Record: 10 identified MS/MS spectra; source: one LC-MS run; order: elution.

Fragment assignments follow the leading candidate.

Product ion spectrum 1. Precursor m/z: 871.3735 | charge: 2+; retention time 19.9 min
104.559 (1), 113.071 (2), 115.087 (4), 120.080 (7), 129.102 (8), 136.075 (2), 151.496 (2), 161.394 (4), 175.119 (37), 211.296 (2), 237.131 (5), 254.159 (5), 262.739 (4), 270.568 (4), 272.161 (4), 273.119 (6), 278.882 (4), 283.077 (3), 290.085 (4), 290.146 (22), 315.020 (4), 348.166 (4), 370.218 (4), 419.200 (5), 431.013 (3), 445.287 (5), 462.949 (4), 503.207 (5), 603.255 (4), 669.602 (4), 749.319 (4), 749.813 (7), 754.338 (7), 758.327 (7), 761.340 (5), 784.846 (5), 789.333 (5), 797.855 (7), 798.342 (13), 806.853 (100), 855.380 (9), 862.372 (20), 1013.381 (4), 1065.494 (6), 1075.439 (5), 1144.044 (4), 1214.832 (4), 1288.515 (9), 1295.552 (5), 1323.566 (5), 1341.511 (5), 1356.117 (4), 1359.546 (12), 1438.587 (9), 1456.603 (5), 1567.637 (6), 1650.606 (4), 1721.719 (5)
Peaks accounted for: 175.12 [y(1) +R], 290.15 [y(2) +D], 754.34 [y(6)], 855.38 [y(7) +T], 1288.52 [y(11)], 1359.55 [y(12) +A], 806.85 [y(14)++ +PR], 758.33 [b(7)], 1075.44 [b(10) +ETS], 1323.57 [b(12) +FT], 1567.64 [b(14) +ED], 273.12 [y(2)-NH3], 503.21 [y(4)-NH3], 749.32 [y(13)-H2O++], 749.81 [y(13)-NH3++], 797.86 [y(14)-H2O++], 798.34 [y(14)-NH3++], 603.26 [b(11)-NH3++], 862.37 [precursor-H2O++], 254.16 [int PR], 120.08 [immonium F]
Top hit: EPRAGSC[Carbamidomethyl]ETSFTEDR
P(correct): 99%
Modified residues: carbamidomethylation on C7; Monoisotopic mass: 1740.7373 Da; Share of listed intensity explained: 65%; Observed mass: 1740.732 Da

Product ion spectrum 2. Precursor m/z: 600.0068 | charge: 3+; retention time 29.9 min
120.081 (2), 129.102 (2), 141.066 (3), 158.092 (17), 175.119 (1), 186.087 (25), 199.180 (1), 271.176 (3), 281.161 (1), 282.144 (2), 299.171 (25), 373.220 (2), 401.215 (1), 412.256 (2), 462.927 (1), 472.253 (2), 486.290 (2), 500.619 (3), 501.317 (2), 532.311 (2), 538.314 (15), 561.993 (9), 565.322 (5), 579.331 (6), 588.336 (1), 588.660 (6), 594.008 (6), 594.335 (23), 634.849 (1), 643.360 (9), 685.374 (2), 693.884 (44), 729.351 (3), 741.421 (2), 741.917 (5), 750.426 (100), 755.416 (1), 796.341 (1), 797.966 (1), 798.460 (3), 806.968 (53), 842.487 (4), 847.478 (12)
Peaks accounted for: 175.12 [y(1) +R], 373.22 [y(3) +PT], 501.32 [y(4) +K], 486.29 [y(8)++], 579.33 [y(9)++ +W], 643.36 [y(10)++ +Q], 693.88 [y(11)++ +T], 750.43 [y(12)++ +L], 500.62 [y(12)+++], 806.97 [y(13)++ +I], 538.31 [y(13)+++], 842.49 [y(14)++ +A], 561.99 [y(14)+++], 186.09 [b(2) +NA], 299.17 [b(3) +I], 412.26 [b(4) +L], 634.85 [y(10)-NH3++], 685.37 [y(11)-NH3++], 741.42 [y(12)-H2O++], 741.92 [y(12)-NH3++], 797.97 [y(13)-H2O++], 798.46 [y(13)-NH3++], 281.16 [b(3)-H2O], 282.14 [b(3)-NH3], 158.09 [a(2)], 271.18 [a(3)], 594.01 [precursor-H2O+++], 594.34 [precursor-NH3+++]
Top hit: NAILTQWNRTVKPTR
P(correct): 99%
Modified residues: none; Monoisotopic mass: 1797.0009 Da; Share of listed intensity explained: 90%; Observed mass: 1796.999 Da

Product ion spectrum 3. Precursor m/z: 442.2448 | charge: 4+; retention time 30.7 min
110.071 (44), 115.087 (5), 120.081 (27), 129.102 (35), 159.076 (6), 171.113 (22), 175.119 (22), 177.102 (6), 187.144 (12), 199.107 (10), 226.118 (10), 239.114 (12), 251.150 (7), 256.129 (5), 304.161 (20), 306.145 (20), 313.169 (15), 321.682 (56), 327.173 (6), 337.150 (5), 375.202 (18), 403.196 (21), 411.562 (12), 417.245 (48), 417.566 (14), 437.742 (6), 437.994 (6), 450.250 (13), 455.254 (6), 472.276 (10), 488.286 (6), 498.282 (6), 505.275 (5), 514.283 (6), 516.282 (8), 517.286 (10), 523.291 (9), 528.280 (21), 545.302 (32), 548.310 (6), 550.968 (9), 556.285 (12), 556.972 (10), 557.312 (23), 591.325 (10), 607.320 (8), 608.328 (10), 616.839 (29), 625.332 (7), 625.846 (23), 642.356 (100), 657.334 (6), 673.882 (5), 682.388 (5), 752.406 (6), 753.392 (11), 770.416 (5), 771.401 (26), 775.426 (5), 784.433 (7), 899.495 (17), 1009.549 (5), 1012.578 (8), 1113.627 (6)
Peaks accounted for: 175.12 [y(1) +R], 304.16 [y(2) +E], 417.25 [y(3) +I], 545.30 [y(4) +Q], 642.36 [y(5) +P], 321.68 [y(5)++], 771.40 [y(6) +E], 899.50 [y(7) +K], 450.25 [y(7)++], 1012.58 [y(8) +L], 1113.63 [y(9) +T], 557.31 [y(9)++], 625.85 [y(10)++ +H], 417.57 [y(10)+++], 682.39 [y(11)++ +I], 784.43 [y(13)++ +GF], 523.29 [y(13)+++], 556.97 [y(14)+++ +T], 199.11 [b(2) +PT], 256.13 [b(3) +G], 403.20 [b(4) +F], 516.28 [b(5) +I], 327.17 [b(6)++ +H], 498.28 [b(9)++ +TLK], 528.28 [y(4)-NH3], 625.33 [y(5)-NH3], 313.17 [y(5)-NH3++], 753.39 [y(6)-H2O], 548.31 [y(9)-H2O++], 616.84 [y(10)-H2O++], 775.43 [y(13)-H2O++], 171.11 [a(2)], 375.20 [a(4)], 488.29 [a(5)], 437.74 [precursor-H2O++++], 159.08 [int TG], 226.12 [int PQ], 239.11 [int HT], 251.15 [int IH], 306.15 [int TGF], 472.28 [int TLKE], 110.07 [immonium H], 120.08 [immonium F], 437.99 [precursor-H2O++++ isotope]
Top hit: PTGFIHTLKEPQIER
P(correct): 99%
Modified residues: none; Monoisotopic mass: 1764.9523 Da; Share of listed intensity explained: 82%; Observed mass: 1764.950 Da

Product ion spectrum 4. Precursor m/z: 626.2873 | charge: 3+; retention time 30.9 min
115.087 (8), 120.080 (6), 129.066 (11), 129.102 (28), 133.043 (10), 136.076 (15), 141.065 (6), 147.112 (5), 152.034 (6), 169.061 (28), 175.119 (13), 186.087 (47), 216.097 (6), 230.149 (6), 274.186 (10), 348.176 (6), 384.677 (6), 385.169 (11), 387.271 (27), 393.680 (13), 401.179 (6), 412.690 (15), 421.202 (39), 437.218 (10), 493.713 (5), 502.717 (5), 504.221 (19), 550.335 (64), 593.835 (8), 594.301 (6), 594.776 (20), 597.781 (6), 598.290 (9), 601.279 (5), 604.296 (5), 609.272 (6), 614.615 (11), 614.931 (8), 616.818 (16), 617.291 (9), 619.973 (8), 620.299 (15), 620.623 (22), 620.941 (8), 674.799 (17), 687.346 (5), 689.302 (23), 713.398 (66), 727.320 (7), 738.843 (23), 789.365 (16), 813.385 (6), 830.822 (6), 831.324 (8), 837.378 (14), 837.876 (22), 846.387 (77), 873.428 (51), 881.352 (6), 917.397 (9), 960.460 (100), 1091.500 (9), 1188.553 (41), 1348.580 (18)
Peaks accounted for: 175.12 [y(1) +R], 274.19 [y(2) +V], 387.27 [y(3) +I], 550.34 [y(4) +Y], 713.40 [y(5) +Y], 873.43 [y(6) +C[Carbamidomethyl]], 437.22 [y(6)++], 960.46 [y(7) +S], 1091.50 [y(8) +M], 1188.55 [y(9) +P], 594.78 [y(9)++], 1348.58 [y(10) +C[Carbamidomethyl]], 674.80 [y(10)++], 738.84 [y(11)++ +K], 789.37 [y(12)++ +T], 846.39 [y(13)++ +N], 186.09 [b(2) +GQ], 401.18 [b(4) +NT], 689.30 [b(6) +KC[Carbamidomethyl]], 393.68 [b(7)++ +P], 917.40 [b(8) +M], 502.72 [b(9)++ +S], 837.38 [y(13)-H2O++], 837.88 [y(13)-NH3++], 169.06 [b(2)-NH3], 384.68 [b(7)-H2O++], 385.17 [b(7)-NH3++], 493.71 [b(9)-H2O++], 216.10 [int NT], 230.15 [int TK], 504.22 [int NTKC[Carbamidomethyl]], 133.04 [immonium C(cam)], 136.08 [immonium Y]
Top hit: GQNTKC[Carbamidomethyl]PMSC[Carbamidomethyl]YYIVR
P(correct): 99%
Modified residues: carbamidomethylation on C6 and carbamidomethylation on C10; Monoisotopic mass: 1875.8430 Da; Share of listed intensity explained: 72%; Observed mass: 1875.840 Da

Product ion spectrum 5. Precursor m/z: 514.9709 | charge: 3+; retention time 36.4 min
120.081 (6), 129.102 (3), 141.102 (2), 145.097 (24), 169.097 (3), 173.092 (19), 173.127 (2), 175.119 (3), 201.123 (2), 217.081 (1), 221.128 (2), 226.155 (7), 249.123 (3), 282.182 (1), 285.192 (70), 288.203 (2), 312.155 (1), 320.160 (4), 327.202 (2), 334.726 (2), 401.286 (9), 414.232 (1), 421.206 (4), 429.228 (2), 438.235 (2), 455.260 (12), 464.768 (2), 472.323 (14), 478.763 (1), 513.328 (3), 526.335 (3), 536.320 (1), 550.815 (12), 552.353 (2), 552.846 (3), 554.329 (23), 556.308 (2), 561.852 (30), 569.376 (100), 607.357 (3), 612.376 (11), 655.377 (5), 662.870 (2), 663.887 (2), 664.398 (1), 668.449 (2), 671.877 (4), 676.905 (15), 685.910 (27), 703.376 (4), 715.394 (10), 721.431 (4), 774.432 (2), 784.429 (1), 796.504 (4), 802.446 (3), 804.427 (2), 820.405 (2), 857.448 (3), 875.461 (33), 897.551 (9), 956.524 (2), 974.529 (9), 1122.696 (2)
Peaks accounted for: 175.12 [y(1) +R], 288.20 [y(2) +I], 401.29 [y(3) +L], 472.32 [y(4) +A], 569.38 [y(5) +P], 285.19 [y(5)++], 668.45 [y(6) +V], 334.73 [y(6)++], 796.50 [y(8) +GA], 897.55 [y(9) +T], 513.33 [y(10)++ +K], 1122.70 [y(11) +P], 561.85 [y(11)++], 612.38 [y(12)++ +T], 685.91 [y(13)++ +F], 721.43 [y(14)++ +A], 173.09 [b(2) +TA], 320.16 [b(3) +F], 421.21 [b(4) +T], 804.43 [b(8)], 875.46 [b(9) +A], 438.24 [b(9)++], 974.53 [b(10) +V], 552.35 [y(5)-NH3], 552.85 [y(11)-H2O++], 676.91 [y(13)-H2O++], 857.45 [b(9)-H2O], 429.23 [b(9)-H2O++], 956.52 [b(10)-H2O], 478.76 [b(10)-H2O++], 145.10 [a(2)], 141.10 [int PA-CO], 169.10 [int PA], 221.13 [int FT-CO], 226.16 [int PK], 249.12 [int FT], 282.18 [int PAL], 327.20 [int TPK], 455.26 [int PKTGA], 554.33 [int PKTGAV], 120.08 [immonium F]
Top hit: TAFTPKTGAVPALIR
P(correct): 99%
Modified residues: none; Monoisotopic mass: 1541.8930 Da; Share of listed intensity explained: 87%; Observed mass: 1541.891 Da

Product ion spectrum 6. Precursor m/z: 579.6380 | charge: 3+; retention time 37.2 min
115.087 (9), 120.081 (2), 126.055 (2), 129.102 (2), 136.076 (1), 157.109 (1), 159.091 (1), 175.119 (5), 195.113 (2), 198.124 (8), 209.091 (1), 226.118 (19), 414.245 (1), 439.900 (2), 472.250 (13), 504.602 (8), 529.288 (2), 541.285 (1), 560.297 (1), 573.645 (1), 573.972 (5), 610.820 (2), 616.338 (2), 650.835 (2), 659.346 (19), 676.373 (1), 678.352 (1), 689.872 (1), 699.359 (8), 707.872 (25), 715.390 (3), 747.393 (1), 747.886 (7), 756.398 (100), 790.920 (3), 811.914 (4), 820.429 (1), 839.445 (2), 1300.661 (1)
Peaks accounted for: 175.12 [y(1) +R], 414.25 [y(4) +PAA], 715.39 [y(7) +GPF], 529.29 [y(9)++ +WR], 610.82 [y(10)++ +Y], 659.35 [y(11)++ +P], 707.87 [y(12)++ +P], 472.25 [y(12)+++], 756.40 [y(13)++ +P], 504.60 [y(13)+++], 820.43 [y(14)++ +Q], 226.12 [b(2) +PQ], 157.11 [y(1)-H2O], 1300.66 [y(11)-NH3], 650.84 [y(11)-NH3++], 699.36 [y(12)-NH3++], 747.89 [y(13)-NH3++], 811.91 [y(14)-NH3++], 209.09 [b(2)-NH3], 198.12 [a(2)], 195.11 [int PP], 120.08 [immonium F], 136.08 [immonium Y], 159.09 [immonium W]
Top hit: PQPPPYWRGPFPAAR
P(correct): 99%
Modified residues: none; Monoisotopic mass: 1735.8947 Da; Share of listed intensity explained: 87%; Observed mass: 1735.892 Da

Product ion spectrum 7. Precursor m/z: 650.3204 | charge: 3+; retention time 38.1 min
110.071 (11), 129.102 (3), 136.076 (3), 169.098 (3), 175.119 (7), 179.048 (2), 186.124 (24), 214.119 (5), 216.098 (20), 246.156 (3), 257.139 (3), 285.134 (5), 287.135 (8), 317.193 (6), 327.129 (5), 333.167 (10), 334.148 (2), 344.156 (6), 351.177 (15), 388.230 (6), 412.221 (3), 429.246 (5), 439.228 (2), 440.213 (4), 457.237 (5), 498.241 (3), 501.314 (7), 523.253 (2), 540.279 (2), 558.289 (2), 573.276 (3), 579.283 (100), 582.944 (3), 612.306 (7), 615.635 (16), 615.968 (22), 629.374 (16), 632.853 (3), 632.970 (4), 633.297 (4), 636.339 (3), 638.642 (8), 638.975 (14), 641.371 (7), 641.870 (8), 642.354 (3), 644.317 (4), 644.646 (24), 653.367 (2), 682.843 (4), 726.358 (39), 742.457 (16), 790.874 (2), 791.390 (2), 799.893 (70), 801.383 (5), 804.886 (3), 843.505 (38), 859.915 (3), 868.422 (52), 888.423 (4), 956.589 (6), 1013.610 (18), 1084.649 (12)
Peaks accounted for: 175.12 [y(1) +R], 682.84 [y(10)++], 726.36 [y(11)++ +S], 799.89 [y(12)++ +F], 868.42 [y(13)++ +H], 579.28 [y(13)+++], 612.31 [y(14)+++ +V], 214.12 [b(2) +NV], 351.18 [b(3) +H], 498.24 [b(4) +F], 859.92 [y(13)-NH3++], 333.17 [b(3)-H2O], 334.15 [b(3)-NH3], 186.12 [a(2)], 644.32 [precursor-H2O+++], 644.65 [precursor-NH3+++], 257.14 [int HF-CO], 285.13 [int HF], 110.07 [immonium H], 136.08 [immonium Y]
Top hit: NVHFSC[Carbamidomethyl]VTVYYFTRR
P(correct): 90%
Modified residues: carbamidomethylation on C6; Monoisotopic mass: 1947.9414 Da; Share of listed intensity explained: 55%; Observed mass: 1947.939 Da

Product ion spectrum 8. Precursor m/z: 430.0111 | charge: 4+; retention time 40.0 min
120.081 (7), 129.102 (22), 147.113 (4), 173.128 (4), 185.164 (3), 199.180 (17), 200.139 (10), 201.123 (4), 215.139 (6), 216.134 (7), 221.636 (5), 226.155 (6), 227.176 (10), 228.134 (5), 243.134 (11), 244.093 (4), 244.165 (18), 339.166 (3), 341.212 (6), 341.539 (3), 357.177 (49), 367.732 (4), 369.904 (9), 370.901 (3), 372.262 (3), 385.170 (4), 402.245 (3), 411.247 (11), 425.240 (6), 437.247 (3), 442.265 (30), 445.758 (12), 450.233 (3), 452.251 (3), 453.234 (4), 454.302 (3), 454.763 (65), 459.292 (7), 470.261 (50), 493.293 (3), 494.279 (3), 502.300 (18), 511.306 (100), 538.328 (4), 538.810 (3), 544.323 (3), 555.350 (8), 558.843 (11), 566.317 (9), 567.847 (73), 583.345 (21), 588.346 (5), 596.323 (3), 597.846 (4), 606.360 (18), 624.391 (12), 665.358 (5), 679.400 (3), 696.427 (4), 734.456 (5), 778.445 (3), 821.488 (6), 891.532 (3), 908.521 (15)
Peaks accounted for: 147.11 [y(1) +K], 244.17 [y(2) +P], 372.26 [y(3) +K], 459.29 [y(4) +S], 606.36 [y(5) +F], 734.46 [y(6) +K], 367.73 [y(6)++], 821.49 [y(7) +S], 411.25 [y(7)++], 908.52 [y(8) +S], 454.76 [y(8)++], 511.31 [y(9)++ +L], 567.85 [y(10)++ +I], 624.39 [y(11)++ +L], 243.13 [b(2) +LE], 357.18 [b(3) +N], 470.26 [b(4) +I], 583.35 [b(5) +L], 696.43 [b(6) +I], 129.10 [y(1)-H2O], 226.16 [y(2)-H2O], 442.27 [y(4)-NH3], 221.64 [y(4)-NH3++], 588.35 [y(5)-H2O], 402.25 [y(7)-H2O++], 445.76 [y(8)-H2O++], 502.30 [y(9)-H2O++], 558.84 [y(10)-H2O++], 339.17 [b(3)-H2O], 452.25 [b(4)-H2O], 453.23 [b(4)-NH3], 566.32 [b(5)-NH3], 679.40 [b(6)-NH3], 215.14 [a(2)], 555.35 [a(5)], 173.13 [int LS-CO], 199.18 [int IL-CO], 200.14 [int NI-CO], 201.12 [int LS], 216.13 [int SK], 227.18 [int IL], 228.13 [int NI], 244.09 [int EN], 450.23 [int SSKF], 454.30 [int NILI], 120.08 [immonium F]
Top hit: LENILILSSKFSKPK
P(correct): 99%
Modified residues: none; Monoisotopic mass: 1716.0186 Da; Share of listed intensity explained: 91%; Observed mass: 1716.015 Da

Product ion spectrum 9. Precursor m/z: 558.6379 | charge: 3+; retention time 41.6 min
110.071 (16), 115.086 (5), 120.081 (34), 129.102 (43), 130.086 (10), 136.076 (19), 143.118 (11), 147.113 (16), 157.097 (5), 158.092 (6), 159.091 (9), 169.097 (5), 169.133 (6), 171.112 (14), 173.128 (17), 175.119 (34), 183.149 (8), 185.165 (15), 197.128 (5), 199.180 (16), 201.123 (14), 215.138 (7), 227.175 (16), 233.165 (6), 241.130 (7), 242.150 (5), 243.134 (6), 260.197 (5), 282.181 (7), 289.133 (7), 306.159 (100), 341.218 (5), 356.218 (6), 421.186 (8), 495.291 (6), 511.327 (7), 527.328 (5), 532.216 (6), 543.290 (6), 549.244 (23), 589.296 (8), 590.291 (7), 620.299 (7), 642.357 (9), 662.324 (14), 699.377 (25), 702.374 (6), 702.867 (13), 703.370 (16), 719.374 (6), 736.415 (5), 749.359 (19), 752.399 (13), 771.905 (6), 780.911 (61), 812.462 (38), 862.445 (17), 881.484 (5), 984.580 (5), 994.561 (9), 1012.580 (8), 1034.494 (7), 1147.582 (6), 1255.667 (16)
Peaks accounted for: 175.12 [y(1) +R], 306.16 [y(2) +M], 421.19 [y(3) +D], 549.24 [y(4) +Q], 662.32 [y(5) +L], 749.36 [y(6) +S], 862.45 [y(7) +L], 1034.49 [y(9) +GD], 1147.58 [y(10) +I], 702.87 [y(12)++ +TR], 752.40 [y(13)++ +V], 780.91 [y(14)++ +G], 171.11 [b(2) +LG], 527.33 [b(5) +VTR], 812.46 [b(8) +IGD], 1012.58 [b(10) +LS], 158.09 [y(1)-NH3], 289.13 [y(2)-NH3], 532.22 [y(4)-NH3], 771.91 [y(14)-H2O++], 994.56 [b(10)-H2O], 143.12 [a(2)], 984.58 [a(10)], 129.10 [int GV-CO], 157.10 [int GV], 173.13 [int VT-CO], 201.12 [int VT], 242.15 [int LQ], 703.37 [y(12)++ isotope]
Top hit: LGVTRIGDLSLQDMR
P(correct): 99%
Modified residues: none; Monoisotopic mass: 1672.8930 Da; Share of listed intensity explained: 61%; Observed mass: 1672.892 Da

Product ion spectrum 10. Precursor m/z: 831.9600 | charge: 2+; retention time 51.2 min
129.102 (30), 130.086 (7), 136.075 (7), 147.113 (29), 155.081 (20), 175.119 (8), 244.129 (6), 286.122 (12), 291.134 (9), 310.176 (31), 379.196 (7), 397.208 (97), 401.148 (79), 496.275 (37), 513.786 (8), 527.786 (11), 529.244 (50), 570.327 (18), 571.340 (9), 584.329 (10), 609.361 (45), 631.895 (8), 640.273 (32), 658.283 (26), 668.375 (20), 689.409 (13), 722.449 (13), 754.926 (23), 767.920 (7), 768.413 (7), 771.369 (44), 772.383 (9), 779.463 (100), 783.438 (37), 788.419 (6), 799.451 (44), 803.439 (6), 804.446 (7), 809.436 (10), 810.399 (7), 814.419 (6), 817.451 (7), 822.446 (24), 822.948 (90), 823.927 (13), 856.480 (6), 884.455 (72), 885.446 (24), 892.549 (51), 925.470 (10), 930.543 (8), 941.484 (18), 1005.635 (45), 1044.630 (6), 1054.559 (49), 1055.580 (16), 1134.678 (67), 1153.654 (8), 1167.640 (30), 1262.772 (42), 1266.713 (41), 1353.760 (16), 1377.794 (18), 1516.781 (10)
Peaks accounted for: 147.11 [y(1) +K], 310.18 [y(2) +Y], 397.21 [y(3) +S], 496.28 [y(4) +V], 609.36 [y(5) +L], 722.45 [y(6) +I], 779.46 [y(7) +G], 892.55 [y(8) +L], 1005.64 [y(9) +L], 1134.68 [y(10) +E], 1262.77 [y(11) +K], 631.90 [y(11)++], 1377.79 [y(12) +D], 689.41 [y(12)++], 754.93 [y(13)++ +M], 783.44 [y(14)++ +G], 155.08 [b(2) +PG], 286.12 [b(3) +M], 401.15 [b(4) +D], 529.24 [b(5) +K], 658.28 [b(6) +E], 771.37 [b(7) +L], 884.46 [b(8) +L], 941.48 [b(9) +G], 1054.56 [b(10) +I], 527.79 [b(10)++], 1167.64 [b(11) +L], 584.33 [b(11)++], 1266.71 [b(12) +V], 1353.76 [b(13) +S], 1516.78 [b(14) +Y], 129.10 [y(1)-H2O], 130.09 [y(1)-NH3], 379.20 [y(3)-H2O], 640.27 [b(6)-H2O], 668.38 [b(13)-H2O++], 822.95 [precursor-H2O++], 244.13 [int DK], 136.08 [immonium Y]
Top hit: PGMDKELLGILVSYK
P(correct): 99%
Modified residues: none; Monoisotopic mass: 1661.9062 Da; Share of listed intensity explained: 83%; Observed mass: 1661.905 Da

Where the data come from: Frag. method: HCD. The sample consists of synthetic peptides.